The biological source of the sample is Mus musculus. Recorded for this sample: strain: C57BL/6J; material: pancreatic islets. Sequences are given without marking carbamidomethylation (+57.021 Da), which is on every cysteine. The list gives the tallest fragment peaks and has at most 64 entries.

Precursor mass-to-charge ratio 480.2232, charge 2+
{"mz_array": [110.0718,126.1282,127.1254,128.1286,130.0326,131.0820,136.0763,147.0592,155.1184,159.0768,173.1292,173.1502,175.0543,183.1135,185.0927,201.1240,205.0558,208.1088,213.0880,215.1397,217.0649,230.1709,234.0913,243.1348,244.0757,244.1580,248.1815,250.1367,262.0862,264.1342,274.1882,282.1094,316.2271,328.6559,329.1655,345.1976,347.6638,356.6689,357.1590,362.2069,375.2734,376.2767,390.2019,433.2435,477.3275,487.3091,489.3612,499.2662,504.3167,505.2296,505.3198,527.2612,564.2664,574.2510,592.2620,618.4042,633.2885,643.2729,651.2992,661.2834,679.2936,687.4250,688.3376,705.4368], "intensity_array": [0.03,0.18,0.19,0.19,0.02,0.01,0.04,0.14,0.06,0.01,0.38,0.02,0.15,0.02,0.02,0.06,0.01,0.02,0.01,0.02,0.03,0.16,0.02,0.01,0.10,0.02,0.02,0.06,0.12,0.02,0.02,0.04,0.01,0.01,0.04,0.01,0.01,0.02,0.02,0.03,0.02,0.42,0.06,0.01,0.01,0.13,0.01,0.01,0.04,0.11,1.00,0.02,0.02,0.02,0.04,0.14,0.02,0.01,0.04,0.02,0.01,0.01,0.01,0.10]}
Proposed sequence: no reliable match
Observed mass: 958.432 Da